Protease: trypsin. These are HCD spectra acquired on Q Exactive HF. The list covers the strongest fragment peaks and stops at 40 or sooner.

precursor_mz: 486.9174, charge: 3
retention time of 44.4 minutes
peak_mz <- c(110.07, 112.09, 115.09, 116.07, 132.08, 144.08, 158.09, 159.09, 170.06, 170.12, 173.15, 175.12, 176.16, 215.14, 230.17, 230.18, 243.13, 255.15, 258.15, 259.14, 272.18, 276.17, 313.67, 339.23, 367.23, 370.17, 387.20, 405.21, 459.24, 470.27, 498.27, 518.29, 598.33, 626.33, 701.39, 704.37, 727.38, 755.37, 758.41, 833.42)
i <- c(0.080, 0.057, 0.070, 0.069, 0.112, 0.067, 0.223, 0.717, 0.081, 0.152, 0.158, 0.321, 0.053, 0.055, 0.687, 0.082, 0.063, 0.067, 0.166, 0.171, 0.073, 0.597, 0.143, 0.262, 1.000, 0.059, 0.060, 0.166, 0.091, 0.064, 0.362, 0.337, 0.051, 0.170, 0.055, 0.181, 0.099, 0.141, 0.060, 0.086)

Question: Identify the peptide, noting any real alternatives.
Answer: (tmt)-HMQEWLETR
Posterior probability: 0.99

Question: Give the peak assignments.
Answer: 110.07 -> imm(H); 112.09 -> imm(R-NH3); 158.09 -> y1-NH3; 159.09 -> imm(W); 175.12 -> y1; 215.14 -> int. LE-CO; 230.17 -> tag ion; 243.13 -> int. LE; 259.14 -> y2-NH3; 276.17 -> y2; 313.67 -> b3^2; 339.23 -> a1; 367.23 -> b1; 387.20 -> y3-H2O; 405.21 -> y3; 470.27 -> a2; 498.27 -> b2; 518.29 -> y4; 598.33 -> a3; 626.33 -> b3; 704.37 -> y5; 727.38 -> a4; 755.37 -> b4; 833.42 -> y6

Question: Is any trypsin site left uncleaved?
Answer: None were missed.

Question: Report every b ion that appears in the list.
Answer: b1, b2, b3 and b4.

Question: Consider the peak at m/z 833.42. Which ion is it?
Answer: For m/z 833.42, the assignment is y6: the last 6 residues (EWLETR), charge 1+.

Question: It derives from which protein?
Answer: Acylphosphatase-1 (ACYP1, P07311), residues 61 to 69.